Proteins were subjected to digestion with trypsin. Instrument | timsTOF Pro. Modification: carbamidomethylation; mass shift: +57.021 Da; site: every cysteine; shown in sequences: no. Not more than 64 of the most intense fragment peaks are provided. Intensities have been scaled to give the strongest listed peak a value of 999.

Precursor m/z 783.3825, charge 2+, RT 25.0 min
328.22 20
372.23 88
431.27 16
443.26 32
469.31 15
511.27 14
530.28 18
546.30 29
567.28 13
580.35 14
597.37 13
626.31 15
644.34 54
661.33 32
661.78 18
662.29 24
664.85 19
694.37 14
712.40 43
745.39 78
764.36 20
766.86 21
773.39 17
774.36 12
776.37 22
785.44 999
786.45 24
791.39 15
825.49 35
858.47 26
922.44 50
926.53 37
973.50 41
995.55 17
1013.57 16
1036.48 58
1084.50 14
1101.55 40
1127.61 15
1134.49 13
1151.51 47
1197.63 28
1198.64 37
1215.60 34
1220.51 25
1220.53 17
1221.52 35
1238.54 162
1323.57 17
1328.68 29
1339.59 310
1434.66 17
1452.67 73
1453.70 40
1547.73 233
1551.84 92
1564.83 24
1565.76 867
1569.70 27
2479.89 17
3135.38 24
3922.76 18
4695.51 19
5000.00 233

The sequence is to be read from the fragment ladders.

In neutral form, the 2+ precursor at m/z 783.3825 has a mass of 1564.750 Da.

y ladder (C-terminus first), start = water + proton (19.018):
y? 431.27: +412.25 = an open gap
y? 546.30: +115.03 = D
y? 661.33: +115.03 = D
y? 922.44: +261.11 = possibly F + N (order not shown)
y? 1036.48: +114.04 = N
y? 1151.51: +115.03 = D
y? 1238.54: +87.03 = S
y? 1339.59: +101.05 = T
y? 1452.67: +113.08 = L/I
What is left from the last y ion to MH+: 113.09 = L/I

b ions: N-terminus first, starting mass one proton (1.007):
b? 328.22: +327.21 = an open gap
b? 530.28: +202.06 = possibly A + M, or D + S (order not shown)
b? 791.39: +261.11 = possibly F + N (order not shown)

Given the precursor mass, the b ion at 791.39 and the y ion at 922.44 break bonds that are 147.06 apart: F
Given the precursor mass, the b ion at 791.39 and the y ion at 661.33 break bonds that are 114.05 apart: N

From these steps alone: LLTSDNFNDD[412.25]. L stands for leucine or isoleucine, which have the same mass.

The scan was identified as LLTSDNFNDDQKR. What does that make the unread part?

412.25 Da is QKR, whose residues add up to 412.255.
Whole peptide: calculated 1564.748 Da, measured 1564.750.

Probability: 0.99
Fragment ions:
328.22	b(3)
431.27	y(3)
530.28	b(5)
546.30	y(4)
626.31	b(6)-18
661.33	y(5)
661.78	y(11)-17(2+)
662.29	y(11)-17(2+)+i
773.39	b(7)-18
791.39	b(7)
922.44	y(7)
1036.48	y(8)
1134.49	y(9)-17
1151.51	y(9)
1220.53	y(10)-18
1221.52	y(10)-17
1238.54	y(10)
1339.59	y(11)
1434.66	y(12)-18
1452.67	y(12)
1565.76	parent